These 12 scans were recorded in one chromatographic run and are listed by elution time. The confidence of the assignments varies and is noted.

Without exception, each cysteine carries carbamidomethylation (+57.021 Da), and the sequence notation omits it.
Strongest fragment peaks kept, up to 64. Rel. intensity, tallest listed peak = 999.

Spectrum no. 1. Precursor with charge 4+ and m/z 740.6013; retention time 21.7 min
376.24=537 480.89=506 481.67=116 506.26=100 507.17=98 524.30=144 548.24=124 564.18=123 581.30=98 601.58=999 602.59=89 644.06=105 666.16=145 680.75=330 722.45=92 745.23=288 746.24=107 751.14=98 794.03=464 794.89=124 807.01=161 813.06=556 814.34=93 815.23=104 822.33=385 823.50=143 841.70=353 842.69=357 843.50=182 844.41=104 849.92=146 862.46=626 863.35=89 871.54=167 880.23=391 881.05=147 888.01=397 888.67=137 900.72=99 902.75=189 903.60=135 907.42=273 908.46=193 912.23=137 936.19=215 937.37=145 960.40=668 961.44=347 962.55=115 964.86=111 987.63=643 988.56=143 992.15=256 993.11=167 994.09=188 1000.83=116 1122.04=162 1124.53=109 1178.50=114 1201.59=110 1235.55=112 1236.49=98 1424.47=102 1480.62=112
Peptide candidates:
- GPSGPQGPSGPP[Oxidation]GPKGNSGEP[Oxidation]GAP[Oxidation]GNKGDTGAK (very low)
Peak annotations:
376.24 y_4
480.89 y_10(2+)
506.26 b_6-H2O
524.30 b_6
548.24 y_6
564.18 b_7-NH3
581.30 b_7
601.58 y_13(2+)
794.03 y_26(3+)
813.06 y_27(3+)
822.33 b_10
862.46 b_29(3+)
880.23 b_20(2+)
960.40 y_10
961.44 y_10 13C
964.86 b_22(2+) or y_21(2+)
1000.83 b_23(2+)
1201.59 y_13
1235.55 b_28(2+)

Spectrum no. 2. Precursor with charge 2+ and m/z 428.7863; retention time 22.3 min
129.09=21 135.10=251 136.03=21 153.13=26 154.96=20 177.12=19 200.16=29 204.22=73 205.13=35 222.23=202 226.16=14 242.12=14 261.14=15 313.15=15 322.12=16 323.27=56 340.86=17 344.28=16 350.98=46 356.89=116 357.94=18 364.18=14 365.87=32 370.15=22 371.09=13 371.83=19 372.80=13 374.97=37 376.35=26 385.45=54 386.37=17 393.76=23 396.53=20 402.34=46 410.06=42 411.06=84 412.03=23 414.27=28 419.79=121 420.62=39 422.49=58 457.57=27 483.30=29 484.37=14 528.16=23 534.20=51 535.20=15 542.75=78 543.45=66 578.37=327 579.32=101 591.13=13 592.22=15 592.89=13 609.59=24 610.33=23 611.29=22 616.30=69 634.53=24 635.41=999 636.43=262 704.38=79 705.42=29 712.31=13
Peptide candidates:
- SK[Label:13C(6)]GGVVGIK[Label:13C(6)] (very high)
Bond coverage: 4 of 8
Peak annotations:
135.10 y_1-H2O
153.13 y_1
204.22 b_2-H2O
222.23 b_2
323.27 y_3
419.79 precursor-H2O(2+)
534.20 b_6
535.20 b_6 13C
578.37 y_6
579.32 y_6 13C
635.41 y_7
636.43 y_7 13C
704.38 b_8
705.42 b_8 13C

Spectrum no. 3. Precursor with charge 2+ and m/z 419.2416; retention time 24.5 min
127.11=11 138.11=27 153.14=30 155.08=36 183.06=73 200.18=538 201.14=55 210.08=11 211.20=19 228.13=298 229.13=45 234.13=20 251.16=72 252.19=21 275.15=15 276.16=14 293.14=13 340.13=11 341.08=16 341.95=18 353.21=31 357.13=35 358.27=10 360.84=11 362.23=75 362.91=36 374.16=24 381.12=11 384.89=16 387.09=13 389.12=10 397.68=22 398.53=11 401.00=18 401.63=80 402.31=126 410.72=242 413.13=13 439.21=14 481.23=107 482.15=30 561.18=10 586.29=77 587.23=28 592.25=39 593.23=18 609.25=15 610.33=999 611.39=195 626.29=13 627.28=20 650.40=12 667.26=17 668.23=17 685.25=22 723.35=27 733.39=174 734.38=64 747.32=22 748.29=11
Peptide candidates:
- NLEQTVK[Label:13C(6)] (very high)
Bond coverage: 6 of 6
Peak annotations:
153.14 y_1
200.18 a_2
228.13 b_2
252.19 y_2
353.21 y_3
357.13 b_3
358.27 b_3 13C
362.23 y_6(2+)
481.23 y_4
482.15 y_4 13C
586.29 b_5
587.23 b_5 13C
592.25 y_5-H2O
593.23 y_5-H2O 13C
610.33 y_5
611.39 y_5 13C
685.25 b_6
723.35 y_6

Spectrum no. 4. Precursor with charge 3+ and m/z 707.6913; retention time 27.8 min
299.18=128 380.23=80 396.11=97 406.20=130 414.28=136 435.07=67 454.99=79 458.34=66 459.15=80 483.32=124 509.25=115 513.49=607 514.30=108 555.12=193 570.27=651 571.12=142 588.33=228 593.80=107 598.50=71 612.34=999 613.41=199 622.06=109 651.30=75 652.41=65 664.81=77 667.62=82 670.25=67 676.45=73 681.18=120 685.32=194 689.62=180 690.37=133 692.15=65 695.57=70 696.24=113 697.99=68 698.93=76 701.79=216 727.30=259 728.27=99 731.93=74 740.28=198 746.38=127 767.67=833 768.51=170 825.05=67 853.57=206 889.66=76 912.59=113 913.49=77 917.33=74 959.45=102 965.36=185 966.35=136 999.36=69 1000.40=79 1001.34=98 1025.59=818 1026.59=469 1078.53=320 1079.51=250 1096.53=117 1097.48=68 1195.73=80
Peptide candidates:
- EGTKGDP[Oxidation]GPAGLP[Oxidation]GKDGPP[Oxidation]GLR (very low)
- EGTKGDPGP[Oxidation]AGLP[Oxidation]GKDGPP[Oxidation]GLR (very low)
The fragments leave the site open.
Peak annotations for the leading candidate:
458.34 y_4
483.32 b_11-H2O(2+)
513.49 y_10(2+)
570.27 y_11(2+) or b_6-H2O
588.33 b_6
598.50 y_12(2+)
612.34 y_6
613.41 y_6 13C
664.81 y_21(3+)
697.99 b_15(2+)
727.30 y_7
728.27 y_7 13C
740.28 b_8-H2O
746.38 b_16-H2O(2+)
767.67 y_16(2+)
825.05 y_17(2+)
853.57 y_18(2+)
912.59 y_9
913.49 y_9 13C
1025.59 y_10
1026.59 y_10 13C
1078.53 b_12-H2O
1079.51 b_12-H2O 13C
1096.53 b_12
1097.48 b_12 13C
1195.73 y_12

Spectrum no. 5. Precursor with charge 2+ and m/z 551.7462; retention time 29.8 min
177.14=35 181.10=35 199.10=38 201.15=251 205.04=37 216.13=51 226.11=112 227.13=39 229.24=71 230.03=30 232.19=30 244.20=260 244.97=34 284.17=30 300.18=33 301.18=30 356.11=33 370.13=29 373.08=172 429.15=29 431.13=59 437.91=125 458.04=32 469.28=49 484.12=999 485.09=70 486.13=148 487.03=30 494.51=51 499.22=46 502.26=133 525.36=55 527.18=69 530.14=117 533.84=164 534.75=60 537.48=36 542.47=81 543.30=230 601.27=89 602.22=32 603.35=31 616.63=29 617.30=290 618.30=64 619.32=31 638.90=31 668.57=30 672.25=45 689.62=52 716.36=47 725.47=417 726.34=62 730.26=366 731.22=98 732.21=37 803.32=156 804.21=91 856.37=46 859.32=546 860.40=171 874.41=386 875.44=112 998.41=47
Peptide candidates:
- NEELDAMM[Oxidation]K[Label:13C(6)] (high)
- NEELDAM[Oxidation]MK[Label:13C(6)] (very low)
The fragments leave the site open.
Bond coverage: 6 of 8
Peak annotations for the leading candidate:
216.13 a_2
226.11 b_2-H2O
244.20 b_2
300.18 y_2
356.11 b_3-NH3
373.08 b_3
431.13 y_3
469.28 b_4-NH3
486.13 b_4
487.03 b_4 13C
502.26 y_4
601.27 b_5
602.22 b_5 13C
617.30 y_5
618.30 y_5 13C
672.25 b_6
730.26 y_6
731.22 y_6 13C
803.32 b_7
804.21 b_7 13C
859.32 y_7
860.40 y_7 13C

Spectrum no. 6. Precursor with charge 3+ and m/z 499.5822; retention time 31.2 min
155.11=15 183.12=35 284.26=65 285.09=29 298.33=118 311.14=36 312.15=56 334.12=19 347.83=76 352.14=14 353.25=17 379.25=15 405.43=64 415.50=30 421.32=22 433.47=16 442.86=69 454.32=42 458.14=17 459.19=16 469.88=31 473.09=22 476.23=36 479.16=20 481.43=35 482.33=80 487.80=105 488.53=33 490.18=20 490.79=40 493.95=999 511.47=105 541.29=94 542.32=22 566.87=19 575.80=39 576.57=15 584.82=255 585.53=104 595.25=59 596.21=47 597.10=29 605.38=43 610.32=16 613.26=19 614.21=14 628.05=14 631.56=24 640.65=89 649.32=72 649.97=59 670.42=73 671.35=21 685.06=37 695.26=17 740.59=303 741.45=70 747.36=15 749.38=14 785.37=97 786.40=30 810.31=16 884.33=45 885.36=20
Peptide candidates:
- QAEFHVDESTTVK[Label:13C(6)] (very high)
Bond coverage: 9 of 12
Peak annotations:
183.12 b_2-NH3
298.33 b_5-H2O(2+)
311.14 b_3-H2O
312.15 b_3-NH3
442.86 y_8(2+)
454.32 y_4
476.23 b_4
493.95 precursor-H2O(3+)
511.47 y_9(2+)
541.29 y_5
542.32 y_5 13C
584.82 y_10(2+)
595.25 b_5-H2O
640.65 y_11-H2O(2+) or y_11-NH3(2+)
649.32 y_11(2+)
670.42 y_6
671.35 y_6 13C
685.06 y_12(2+)
785.37 y_7
786.40 y_7 13C

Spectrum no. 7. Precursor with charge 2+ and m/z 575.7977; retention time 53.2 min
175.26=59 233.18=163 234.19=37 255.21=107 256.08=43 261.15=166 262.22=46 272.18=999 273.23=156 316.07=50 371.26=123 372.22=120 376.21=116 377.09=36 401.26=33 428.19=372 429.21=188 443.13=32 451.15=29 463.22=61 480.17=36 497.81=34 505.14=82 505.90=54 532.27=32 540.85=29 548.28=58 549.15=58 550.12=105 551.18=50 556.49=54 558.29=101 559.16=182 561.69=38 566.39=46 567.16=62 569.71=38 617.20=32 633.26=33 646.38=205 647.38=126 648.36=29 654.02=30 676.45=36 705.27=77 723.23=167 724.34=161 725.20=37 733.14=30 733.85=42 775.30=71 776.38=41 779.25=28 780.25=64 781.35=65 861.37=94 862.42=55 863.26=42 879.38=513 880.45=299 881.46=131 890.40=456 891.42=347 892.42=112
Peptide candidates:
- LFDQ[Deamidated]AFGVPR (very high)
Bond coverage: 6 of 9
Peak annotations:
233.18 a_2
255.21 y_2-NH3
261.15 b_2
272.18 y_2
371.26 y_3
376.21 b_3
377.09 b_3 13C
428.19 y_4
505.14 b_4
548.28 a_5
558.29 y_5-NH3 or b_5-H2O
559.16 b_5-NH3
646.38 y_6
705.27 b_6-H2O
723.23 b_6
775.30 y_7
776.38 y_7 13C
780.25 b_7
861.37 b_8-H2O
879.38 b_8
880.45 b_8 13C
890.40 y_8

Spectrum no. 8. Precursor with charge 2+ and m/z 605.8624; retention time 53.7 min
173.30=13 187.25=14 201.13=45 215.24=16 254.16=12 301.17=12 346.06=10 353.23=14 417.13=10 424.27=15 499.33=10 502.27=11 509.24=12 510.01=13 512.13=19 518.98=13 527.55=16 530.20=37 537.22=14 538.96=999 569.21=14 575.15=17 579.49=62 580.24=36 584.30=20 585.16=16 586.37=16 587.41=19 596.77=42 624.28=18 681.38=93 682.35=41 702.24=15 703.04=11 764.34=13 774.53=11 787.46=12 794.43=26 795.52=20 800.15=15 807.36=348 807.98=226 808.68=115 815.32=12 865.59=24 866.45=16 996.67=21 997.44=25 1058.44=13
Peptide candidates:
- TLMALGSLAVTK[Label:13C(6)] (high)
Bond coverage: 4 of 11
Peak annotations:
530.20 b_5
596.77 precursor-H2O(2+)
681.38 y_7
682.35 y_7 13C
794.43 y_8
865.59 y_9
866.45 y_9 13C
996.67 y_10

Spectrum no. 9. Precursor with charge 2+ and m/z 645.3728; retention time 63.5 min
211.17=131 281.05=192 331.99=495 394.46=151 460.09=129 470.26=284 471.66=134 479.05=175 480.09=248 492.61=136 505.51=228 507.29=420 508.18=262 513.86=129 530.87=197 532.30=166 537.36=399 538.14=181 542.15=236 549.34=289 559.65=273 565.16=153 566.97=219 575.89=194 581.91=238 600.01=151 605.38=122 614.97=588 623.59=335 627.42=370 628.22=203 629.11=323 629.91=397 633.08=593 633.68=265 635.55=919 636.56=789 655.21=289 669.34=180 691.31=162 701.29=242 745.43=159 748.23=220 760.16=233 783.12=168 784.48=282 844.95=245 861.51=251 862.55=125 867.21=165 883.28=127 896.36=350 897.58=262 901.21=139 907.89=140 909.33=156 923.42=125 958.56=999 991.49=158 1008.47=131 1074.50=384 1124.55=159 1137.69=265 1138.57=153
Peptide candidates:
- TDDPLLQLLQK[Label:13C(6)] (very high)
Bond coverage: 9 of 10
Peak annotations:
281.05 y_2
331.99 b_3
507.29 y_4
537.36 y_9(2+)
542.15 b_5
655.21 b_6
861.51 y_7
862.55 y_7 13C
896.36 b_8
958.56 y_8
991.49 b_9-H2O
1137.69 b_10
1138.57 b_10 13C

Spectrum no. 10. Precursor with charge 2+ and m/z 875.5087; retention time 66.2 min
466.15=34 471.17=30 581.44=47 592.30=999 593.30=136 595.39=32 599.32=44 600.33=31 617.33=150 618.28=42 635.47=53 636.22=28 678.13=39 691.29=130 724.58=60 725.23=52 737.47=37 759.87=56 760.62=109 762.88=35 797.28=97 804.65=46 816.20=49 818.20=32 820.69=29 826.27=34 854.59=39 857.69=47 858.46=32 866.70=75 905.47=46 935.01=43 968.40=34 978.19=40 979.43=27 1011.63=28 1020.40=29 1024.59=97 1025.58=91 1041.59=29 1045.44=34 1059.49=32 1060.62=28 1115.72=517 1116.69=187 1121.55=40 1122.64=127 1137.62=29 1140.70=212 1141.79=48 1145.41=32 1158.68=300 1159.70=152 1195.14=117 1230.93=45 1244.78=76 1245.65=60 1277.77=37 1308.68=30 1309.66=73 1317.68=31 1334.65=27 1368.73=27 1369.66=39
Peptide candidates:
- GSLTFEPLTLVPIQTK[Label:13C(6)] (high)
Bond coverage: 7 of 15
Peak annotations:
592.30 y_5
593.30 y_5 13C
617.33 b_6-H2O
618.28 b_6-H2O 13C
635.47 b_6
691.29 y_6
804.65 y_7
905.47 y_8
1041.59 b_10-H2O
1059.49 b_10
1115.72 y_10
1116.69 y_10 13C
1140.70 b_11-H2O
1141.79 b_11-H2O 13C
1158.68 b_11
1159.70 b_11 13C
1244.78 y_11
1245.65 y_11 13C
1368.73 b_13

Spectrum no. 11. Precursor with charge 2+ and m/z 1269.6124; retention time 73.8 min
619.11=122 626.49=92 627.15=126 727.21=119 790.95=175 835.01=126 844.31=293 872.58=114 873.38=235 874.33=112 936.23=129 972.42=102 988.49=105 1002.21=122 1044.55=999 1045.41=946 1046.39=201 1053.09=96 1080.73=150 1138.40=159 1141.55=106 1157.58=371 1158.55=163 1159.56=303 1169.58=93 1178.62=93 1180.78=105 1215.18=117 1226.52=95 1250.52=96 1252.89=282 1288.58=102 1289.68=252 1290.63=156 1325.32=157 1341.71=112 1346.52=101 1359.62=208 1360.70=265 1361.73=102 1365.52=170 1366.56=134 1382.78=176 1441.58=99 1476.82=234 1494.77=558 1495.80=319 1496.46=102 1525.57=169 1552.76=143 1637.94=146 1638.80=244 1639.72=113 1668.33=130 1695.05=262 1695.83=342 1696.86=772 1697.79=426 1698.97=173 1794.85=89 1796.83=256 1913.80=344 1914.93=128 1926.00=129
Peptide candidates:
- ILQSSSEVGYDAMLGDFVNMVEK[Label:13C(6)] (high)
Bond coverage: 8 of 22
Peak annotations:
626.49 y_5
844.31 b_8
872.58 y_7
873.38 a_9
1044.55 y_9
1157.58 y_10
1158.55 y_10 13C
1250.52 b_12
1288.58 y_11
1341.71 y_12-H2O
1359.62 y_12
1476.82 b_14-H2O
1494.77 b_14
1495.80 b_14 13C
1637.94 y_14
1796.83 b_17-NH3

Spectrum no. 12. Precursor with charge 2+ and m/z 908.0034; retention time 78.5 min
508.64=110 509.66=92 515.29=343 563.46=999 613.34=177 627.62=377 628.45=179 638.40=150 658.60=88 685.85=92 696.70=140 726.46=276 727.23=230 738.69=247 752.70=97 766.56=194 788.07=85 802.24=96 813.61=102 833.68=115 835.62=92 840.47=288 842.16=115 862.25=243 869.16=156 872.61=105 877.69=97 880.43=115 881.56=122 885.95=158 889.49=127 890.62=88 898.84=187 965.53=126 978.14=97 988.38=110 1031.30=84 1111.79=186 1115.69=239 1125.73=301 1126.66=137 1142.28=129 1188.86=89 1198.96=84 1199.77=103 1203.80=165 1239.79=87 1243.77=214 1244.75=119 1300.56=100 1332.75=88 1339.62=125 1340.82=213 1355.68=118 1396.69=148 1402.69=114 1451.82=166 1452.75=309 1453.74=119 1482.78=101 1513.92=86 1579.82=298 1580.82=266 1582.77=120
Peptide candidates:
- IEDN[Deamidated]VQQFLVLLVAGR (low)
- IEDNVQ[Deamidated]QFLVLLVAGR (very low)
The fragments leave the site open.
Peak annotations for the leading candidate:
515.29 y_5
840.47 y_8
898.84 precursor-H2O(2+)
1115.69 y_10
1243.77 y_11
1244.75 y_11 13C
1300.56 b_11
1396.69 b_12-NH3

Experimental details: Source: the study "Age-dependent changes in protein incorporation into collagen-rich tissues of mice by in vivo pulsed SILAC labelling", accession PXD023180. The sample derives from Mus musculus. Experimental condition: treatment: pulsed SILAC heavy lysine diet. Protease: trypsin. The fragments were produced by CID. Expect fragment mass errors of up to 0.5 m/z.